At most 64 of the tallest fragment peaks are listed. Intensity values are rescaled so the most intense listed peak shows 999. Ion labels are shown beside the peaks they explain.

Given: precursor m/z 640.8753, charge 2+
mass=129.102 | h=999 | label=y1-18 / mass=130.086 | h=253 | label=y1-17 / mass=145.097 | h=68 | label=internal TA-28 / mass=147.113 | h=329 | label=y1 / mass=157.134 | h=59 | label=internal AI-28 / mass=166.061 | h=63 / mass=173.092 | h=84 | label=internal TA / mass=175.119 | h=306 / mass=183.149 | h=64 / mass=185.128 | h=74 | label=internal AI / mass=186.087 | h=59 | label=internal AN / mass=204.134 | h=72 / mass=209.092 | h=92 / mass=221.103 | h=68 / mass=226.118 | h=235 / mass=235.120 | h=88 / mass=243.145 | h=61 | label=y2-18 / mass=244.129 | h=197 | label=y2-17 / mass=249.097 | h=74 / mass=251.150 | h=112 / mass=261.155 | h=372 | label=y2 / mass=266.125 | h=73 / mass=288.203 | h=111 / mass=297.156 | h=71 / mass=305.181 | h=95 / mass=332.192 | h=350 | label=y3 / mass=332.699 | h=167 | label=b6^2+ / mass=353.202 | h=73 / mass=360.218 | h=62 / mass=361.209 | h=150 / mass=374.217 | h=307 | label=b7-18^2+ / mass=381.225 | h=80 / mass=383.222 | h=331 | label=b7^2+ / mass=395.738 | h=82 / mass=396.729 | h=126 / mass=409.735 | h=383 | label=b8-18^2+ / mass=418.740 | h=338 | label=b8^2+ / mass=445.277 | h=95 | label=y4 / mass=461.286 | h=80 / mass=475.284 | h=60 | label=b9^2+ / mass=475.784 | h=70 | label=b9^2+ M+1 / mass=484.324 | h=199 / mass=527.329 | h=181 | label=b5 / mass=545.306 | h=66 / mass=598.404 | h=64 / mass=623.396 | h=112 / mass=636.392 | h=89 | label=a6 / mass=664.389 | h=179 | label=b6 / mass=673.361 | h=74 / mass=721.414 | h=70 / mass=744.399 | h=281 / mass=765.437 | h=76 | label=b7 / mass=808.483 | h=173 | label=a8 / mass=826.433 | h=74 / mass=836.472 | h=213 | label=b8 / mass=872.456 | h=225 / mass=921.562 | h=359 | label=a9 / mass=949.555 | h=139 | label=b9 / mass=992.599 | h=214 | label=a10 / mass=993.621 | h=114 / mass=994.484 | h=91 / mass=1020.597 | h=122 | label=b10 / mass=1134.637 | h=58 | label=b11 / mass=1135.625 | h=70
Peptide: RLGISHTAIANK 0.99
Formula: C55H97N19O16 | Theoretical neutral mass: 1279.7361 Da | Mass error: -0.0 ppm | Share of listed intensity explained: 64% | Bond coverage: 7 of 11 | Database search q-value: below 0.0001 | Protein's organism: Proteus mirabilis | Stretches of unproven order: R1-S5
Apparently also in the isolation window: ISAHQAQQELR (2+), giving 175.119 -> y1; 288.203 -> y2; 545.306 -> y4; 673.361 -> y5; 744.399 -> y6; 872.456 -> y7

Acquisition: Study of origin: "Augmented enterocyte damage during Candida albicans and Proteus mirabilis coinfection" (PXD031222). The study covers Candida albicans and Proteus mirabilis HI4320. Sample details: strain: HI4320; medium: KBM cell culture medium; treatment: none (unconditioned medium); time: 5 h. Peptides were produced with trypsin as the protease. The measurements were made on Q Exactive HF.